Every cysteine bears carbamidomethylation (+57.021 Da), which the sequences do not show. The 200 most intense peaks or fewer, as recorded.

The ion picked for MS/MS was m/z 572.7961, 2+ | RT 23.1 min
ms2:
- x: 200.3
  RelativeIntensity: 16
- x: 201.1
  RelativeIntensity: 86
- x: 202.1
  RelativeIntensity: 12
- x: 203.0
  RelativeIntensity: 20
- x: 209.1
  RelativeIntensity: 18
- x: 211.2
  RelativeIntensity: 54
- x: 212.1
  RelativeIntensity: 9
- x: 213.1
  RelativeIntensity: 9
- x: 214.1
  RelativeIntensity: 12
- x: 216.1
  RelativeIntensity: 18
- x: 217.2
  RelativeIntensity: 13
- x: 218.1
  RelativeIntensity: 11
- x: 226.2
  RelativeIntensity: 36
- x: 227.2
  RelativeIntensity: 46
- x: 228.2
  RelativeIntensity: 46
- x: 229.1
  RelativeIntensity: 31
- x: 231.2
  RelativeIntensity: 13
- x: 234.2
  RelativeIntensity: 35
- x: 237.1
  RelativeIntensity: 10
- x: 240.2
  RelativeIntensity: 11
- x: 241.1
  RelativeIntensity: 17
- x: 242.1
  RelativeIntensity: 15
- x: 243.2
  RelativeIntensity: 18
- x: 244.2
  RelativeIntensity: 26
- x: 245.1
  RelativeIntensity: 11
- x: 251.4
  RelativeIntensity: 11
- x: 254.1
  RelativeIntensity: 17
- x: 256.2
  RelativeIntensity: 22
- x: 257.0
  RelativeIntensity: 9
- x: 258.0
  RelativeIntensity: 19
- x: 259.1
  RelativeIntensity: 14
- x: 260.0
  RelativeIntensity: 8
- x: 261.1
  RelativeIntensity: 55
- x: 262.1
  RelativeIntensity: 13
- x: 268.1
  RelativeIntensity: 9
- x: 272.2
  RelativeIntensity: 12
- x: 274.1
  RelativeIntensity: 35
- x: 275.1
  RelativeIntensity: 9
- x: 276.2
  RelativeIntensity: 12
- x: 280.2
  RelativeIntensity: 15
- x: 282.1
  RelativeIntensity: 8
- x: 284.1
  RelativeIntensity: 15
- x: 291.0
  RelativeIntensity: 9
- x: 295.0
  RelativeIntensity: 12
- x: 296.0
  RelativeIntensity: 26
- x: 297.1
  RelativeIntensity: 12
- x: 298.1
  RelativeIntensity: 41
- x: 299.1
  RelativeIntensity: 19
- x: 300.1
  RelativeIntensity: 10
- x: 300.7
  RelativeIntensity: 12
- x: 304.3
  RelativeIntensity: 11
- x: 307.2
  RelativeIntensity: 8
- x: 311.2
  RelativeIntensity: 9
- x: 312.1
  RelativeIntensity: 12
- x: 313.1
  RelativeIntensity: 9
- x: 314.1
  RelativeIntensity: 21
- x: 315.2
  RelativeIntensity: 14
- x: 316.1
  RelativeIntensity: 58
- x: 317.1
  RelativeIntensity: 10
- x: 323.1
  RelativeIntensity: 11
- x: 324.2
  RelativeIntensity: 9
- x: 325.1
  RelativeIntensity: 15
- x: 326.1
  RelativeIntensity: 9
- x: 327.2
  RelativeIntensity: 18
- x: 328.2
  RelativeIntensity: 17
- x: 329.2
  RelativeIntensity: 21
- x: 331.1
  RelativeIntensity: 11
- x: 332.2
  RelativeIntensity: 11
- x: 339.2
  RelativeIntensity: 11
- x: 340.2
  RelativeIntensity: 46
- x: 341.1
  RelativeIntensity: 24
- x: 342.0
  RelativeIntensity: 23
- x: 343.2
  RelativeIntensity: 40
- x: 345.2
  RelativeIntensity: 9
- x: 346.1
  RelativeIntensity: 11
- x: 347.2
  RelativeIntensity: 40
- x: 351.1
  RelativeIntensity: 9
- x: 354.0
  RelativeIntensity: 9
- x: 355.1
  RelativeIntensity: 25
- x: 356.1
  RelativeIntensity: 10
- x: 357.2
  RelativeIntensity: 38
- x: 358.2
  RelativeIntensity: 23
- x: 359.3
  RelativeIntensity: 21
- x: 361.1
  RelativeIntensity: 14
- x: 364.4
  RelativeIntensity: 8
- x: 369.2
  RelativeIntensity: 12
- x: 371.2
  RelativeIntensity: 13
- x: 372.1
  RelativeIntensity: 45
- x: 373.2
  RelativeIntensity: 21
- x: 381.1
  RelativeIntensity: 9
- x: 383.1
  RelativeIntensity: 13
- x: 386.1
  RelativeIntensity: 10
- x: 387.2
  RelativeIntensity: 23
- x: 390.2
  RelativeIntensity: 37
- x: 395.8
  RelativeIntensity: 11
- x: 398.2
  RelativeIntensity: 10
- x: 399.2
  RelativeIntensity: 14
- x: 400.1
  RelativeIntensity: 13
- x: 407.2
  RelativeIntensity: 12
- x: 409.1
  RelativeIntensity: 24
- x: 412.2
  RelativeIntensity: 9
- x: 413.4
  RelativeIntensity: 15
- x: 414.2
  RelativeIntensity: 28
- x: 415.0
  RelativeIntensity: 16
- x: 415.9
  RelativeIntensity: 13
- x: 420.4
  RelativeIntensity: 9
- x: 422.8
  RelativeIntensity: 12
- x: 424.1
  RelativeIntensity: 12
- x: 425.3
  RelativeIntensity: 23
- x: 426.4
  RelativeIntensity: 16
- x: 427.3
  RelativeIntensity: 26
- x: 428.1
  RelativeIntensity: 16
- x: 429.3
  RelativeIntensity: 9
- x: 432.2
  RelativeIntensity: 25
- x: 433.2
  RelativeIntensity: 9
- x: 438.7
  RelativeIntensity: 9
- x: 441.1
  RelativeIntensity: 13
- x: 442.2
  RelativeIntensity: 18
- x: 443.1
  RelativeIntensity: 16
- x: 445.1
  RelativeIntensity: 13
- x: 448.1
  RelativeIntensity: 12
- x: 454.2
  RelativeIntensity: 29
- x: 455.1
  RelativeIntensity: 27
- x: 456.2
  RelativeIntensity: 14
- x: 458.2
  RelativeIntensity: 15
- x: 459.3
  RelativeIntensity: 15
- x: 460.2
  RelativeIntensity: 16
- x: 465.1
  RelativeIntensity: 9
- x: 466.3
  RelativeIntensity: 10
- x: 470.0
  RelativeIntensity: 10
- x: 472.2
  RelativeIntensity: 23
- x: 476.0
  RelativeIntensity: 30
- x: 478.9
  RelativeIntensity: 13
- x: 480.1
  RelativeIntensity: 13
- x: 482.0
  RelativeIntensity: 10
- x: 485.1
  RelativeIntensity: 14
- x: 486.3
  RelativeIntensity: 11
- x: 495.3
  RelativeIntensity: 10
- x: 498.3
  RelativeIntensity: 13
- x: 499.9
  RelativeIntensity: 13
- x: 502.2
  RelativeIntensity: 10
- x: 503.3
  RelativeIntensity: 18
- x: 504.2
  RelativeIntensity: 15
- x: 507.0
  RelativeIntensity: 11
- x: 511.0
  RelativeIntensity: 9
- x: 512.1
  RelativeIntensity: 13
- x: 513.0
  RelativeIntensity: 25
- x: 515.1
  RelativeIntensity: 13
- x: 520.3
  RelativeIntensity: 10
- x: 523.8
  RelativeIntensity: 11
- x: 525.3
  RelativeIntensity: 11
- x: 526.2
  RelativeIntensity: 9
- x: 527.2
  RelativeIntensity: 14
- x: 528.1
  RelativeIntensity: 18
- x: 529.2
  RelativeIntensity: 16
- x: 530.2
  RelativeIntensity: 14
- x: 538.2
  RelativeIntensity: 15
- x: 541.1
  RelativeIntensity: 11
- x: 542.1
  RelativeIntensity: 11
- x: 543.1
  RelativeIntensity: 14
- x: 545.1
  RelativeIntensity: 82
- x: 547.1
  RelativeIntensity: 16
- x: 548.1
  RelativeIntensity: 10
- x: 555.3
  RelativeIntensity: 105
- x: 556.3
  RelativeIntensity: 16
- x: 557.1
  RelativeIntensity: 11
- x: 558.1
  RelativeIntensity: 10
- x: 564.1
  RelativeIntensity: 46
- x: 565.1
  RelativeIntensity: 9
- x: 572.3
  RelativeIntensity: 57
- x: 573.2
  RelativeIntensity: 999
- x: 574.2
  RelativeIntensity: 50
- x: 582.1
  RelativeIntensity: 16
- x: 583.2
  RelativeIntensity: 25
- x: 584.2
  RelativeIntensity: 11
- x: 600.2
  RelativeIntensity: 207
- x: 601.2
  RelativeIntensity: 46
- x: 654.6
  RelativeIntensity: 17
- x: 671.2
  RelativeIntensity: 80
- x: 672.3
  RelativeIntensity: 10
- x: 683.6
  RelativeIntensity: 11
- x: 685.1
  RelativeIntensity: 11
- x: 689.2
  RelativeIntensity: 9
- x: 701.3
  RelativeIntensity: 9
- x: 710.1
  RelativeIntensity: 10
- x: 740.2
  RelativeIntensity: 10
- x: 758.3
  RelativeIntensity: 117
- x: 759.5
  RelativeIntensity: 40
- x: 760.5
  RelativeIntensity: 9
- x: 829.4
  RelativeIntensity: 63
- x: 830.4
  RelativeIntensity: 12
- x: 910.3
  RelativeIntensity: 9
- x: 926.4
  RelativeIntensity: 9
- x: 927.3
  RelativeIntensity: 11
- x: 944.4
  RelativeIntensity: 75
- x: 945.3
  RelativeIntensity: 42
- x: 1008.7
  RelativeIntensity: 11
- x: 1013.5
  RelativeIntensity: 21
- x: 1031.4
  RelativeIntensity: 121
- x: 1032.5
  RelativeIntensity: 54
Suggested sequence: ISDASAPLENK (confidence 99%)
Molecular formula: C48H81N13O19 | Calculated monoisotopic mass: 1143.5772 Da | Precursor mass error: +0.4 ppm | Share of listed intensity explained: 26% | Bond coverage: 9 of 10 | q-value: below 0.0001 | From protein: Polyketide synthase PksJ (pksJ, P40806) | Location: 4548-4558 | Protein's organism: Bacillus subtilis | Observed mass: 1143.578 Da | Order not shown by the fragments: N10-K11
Labelled peaks:
| m/z | ion |
|---|---|
| 201.1 | b2 |
| 261.1 | y2 |
| 298.1 | b3-H2O |
| 316.1 | b3 |
| 372.1 | y3-H2O |
| 387.2 | b4 |
| 390.2 | y3 |
| 503.3 | y4 |
| 545.1 | b6 |
| 583.2 | y5-NH3 |
| 584.2 | y5-NH3 13C |
| 600.2 | y5 |
| 601.2 | y5 13C |
| 671.2 | y6 |
| 672.3 | y6 13C |
| 758.3 | y7 |
| 759.5 | y7 13C |
| 829.4 | y8 |
| 830.4 | y8 13C |
| 926.4 | y9-H2O |
| 944.4 | y9 |
| 945.3 | y9 13C |
| 1013.5 | y10-H2O |
| 1031.4 | y10 |
| 1032.5 | y10 13C |

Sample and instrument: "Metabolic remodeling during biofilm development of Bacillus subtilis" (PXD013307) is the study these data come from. The sample was prepared from Bacillus subtilis subsp. subtilis NCIB 3610 = ATCC 6051 = DSM 10. The sample: strain: NCIB 3610; material: pellicle biofilm cells; time: 28 h. The digesting enzyme was trypsin. Spectra were acquired by HCD fragmentation. Expect fragment mass errors of up to 0.5 m/z.